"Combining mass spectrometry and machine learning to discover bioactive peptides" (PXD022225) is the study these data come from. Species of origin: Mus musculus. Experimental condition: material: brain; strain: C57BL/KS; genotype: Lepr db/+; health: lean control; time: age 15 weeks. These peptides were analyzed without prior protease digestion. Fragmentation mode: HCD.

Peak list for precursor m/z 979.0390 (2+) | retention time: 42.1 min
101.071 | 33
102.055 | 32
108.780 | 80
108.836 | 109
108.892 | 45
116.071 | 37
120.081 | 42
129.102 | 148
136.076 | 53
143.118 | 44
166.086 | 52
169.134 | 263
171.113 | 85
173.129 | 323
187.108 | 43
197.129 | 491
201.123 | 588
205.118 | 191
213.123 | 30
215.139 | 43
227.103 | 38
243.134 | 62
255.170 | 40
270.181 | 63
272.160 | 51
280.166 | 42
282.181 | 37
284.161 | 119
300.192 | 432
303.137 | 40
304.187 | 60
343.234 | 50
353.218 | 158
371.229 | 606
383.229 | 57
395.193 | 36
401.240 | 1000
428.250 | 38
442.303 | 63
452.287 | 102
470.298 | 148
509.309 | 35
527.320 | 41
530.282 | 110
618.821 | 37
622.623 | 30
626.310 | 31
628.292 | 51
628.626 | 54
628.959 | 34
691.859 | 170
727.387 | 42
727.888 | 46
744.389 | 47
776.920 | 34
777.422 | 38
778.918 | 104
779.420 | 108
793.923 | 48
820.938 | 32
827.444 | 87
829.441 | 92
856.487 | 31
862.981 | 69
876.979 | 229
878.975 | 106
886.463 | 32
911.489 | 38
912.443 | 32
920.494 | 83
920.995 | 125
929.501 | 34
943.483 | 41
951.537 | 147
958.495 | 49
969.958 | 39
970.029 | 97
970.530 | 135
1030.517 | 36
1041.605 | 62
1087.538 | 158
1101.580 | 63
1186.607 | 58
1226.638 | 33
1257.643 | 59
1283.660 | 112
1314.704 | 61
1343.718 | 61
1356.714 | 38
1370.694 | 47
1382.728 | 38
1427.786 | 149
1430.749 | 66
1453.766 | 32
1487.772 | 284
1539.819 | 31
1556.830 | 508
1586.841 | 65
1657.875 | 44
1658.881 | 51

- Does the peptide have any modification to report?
  No.

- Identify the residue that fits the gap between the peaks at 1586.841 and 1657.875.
  The spacing comes out at 71.034. That corresponds to alanine (A), residue mass 71.037.

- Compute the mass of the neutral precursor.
  First m/z − 1.00728, then × 2: 1956.063 Da.

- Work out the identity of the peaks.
  205.118  y2 +SV
304.187  y3 +V
401.240  y4 +P
530.282  y5 +E
1101.580  y11
1343.718  y14 +GGK
1430.749  y15 +S
1487.772  y16 +G
744.389  y16(2+)
1586.841  y17 +V
793.923  y17(2+)
1657.875  y18 +A
878.975  y19(2+) +V
201.123  b2 +TV
300.192  b3 +V
371.229  b4 +A
470.298  b5 +V
527.320  b6 +G
856.487  b10
1041.605  b12 +GK
1314.704  b15 +SGE
1427.786  b16 +I
1556.830  b17 +E
778.918  b17(2+)
827.444  b18(2+) +P
876.979  b19(2+) +V
920.494  b20(2+) +S
187.108  y2-H2O
383.229  y4-H2O
282.181  b3-H2O
353.218  b4-H2O
452.287  b5-H2O
509.309  b6-H2O
911.489  b20-H2O(2+)
173.129  a2
343.234  a4
442.303  a5
970.029  p-H2O(2+)
970.530  p-NH3(2+)
143.118  int VA-CO
169.134  int PV-CO
171.113  int VA
197.129  int PV
215.139  int EI-CO
227.103  int EP
243.134  int EI
270.181  int VVA
284.161  int PVS
102.055  imm E
779.420  b17(2+) 13C
920.995  b20(2+) 13C
1658.881  y18 13C

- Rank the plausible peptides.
  TVVAVGSGGKGKSGEIEPVSV (confidence 99%)